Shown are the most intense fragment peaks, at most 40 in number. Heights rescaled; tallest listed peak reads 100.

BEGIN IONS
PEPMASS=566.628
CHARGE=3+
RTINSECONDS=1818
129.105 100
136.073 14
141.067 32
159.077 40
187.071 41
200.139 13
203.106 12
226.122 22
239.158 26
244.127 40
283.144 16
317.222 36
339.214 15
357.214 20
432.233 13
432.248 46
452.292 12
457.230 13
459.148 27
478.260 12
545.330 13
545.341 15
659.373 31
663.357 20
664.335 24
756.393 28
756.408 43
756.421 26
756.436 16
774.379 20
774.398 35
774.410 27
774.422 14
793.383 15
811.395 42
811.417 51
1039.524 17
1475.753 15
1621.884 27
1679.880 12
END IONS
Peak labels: y3 +KLG = 317.222, y4 +D = 432.248, y5 +L = 545.330, y6 +N = 659.373, y7 +D = 774.398, y11^2 = 663.357, y13^2 +SV = 756.408, b2 +GE = 187.071, b6 = 664.335, b7 +F = 811.395, b9 +LD = 1039.524, y7-H2O = 756.393, b7-H2O = 793.383, a2 = 159.077, int. DK = 244.127, int. LDK = 357.214, int. SVKY = 478.260, imm Y = 136.073
Top hit: GESVKYFLDNLDKLG
Confidence: very strong
Modified residues: none | Elemental formula: C77H120N18O25 | Monoisotopic mass: 1696.8672 Da | Backbone bonds with an ion: 9 of 14 | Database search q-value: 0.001 | Protein: Guanine nucleotide-binding protein subunit alpha-13 (GNA13, Q14344) | Organism: Homo sapiens | Observed mass: 1696.862 Da

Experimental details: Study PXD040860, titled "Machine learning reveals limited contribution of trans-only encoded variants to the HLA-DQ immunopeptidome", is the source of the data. Species of origin: Homo sapiens. Sample preparation did not include digestion with a protease. The instrument in this experiment was TripleTOF 5600.